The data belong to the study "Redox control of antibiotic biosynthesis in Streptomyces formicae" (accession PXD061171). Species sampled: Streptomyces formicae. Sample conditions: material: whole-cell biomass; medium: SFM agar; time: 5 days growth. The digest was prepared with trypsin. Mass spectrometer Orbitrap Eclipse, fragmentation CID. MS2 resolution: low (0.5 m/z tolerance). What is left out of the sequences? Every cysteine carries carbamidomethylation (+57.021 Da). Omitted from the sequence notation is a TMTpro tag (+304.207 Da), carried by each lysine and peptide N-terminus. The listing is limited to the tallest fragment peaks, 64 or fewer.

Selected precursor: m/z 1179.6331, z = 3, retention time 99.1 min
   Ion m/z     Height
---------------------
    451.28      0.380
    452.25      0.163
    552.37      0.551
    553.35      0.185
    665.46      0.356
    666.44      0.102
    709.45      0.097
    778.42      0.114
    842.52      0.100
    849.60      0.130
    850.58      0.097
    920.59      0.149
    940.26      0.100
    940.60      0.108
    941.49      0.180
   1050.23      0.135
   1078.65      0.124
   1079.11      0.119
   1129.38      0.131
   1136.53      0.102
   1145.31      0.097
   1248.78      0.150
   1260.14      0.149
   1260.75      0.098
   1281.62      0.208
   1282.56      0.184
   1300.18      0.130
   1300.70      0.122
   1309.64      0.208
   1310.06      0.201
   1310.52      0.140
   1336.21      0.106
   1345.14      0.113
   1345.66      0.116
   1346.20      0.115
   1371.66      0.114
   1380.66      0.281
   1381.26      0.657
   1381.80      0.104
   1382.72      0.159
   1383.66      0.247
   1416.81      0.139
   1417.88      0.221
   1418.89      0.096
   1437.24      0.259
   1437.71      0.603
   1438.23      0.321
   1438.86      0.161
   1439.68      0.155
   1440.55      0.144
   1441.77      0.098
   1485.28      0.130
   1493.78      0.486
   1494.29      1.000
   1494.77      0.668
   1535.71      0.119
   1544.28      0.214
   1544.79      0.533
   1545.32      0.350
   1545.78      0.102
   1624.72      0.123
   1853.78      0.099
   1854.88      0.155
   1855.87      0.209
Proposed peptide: FICTNPDETGPSTEGPLPATGAVAALITK
Est. probability: 99%
Error: +1.3 ppm; Explained intensity: 31%; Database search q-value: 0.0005; Measured neutral mass: 3535.877 Da
Peak labels:
- y1, 451.28
- y2, 552.37
- y3, 665.46
- y4, 778.42
- y5, 849.60
- y6, 920.59
- y10, 1248.78
- y12, 1416.81
- y15 2+, 842.52
- b5, 940.60
- b8, 1281.62
- b9, 1382.72
- b14, 1853.78
- b19 2+, 1145.31
- b23 2+, 1309.64
- b24 2+, 1345.14
- b25 2+, 1380.66
- b28 2+, 1544.28
- b23-H2O 2+, 1300.18
- y2 isotope, 553.35
- y3 isotope, 666.44
- b8 isotope, 1282.56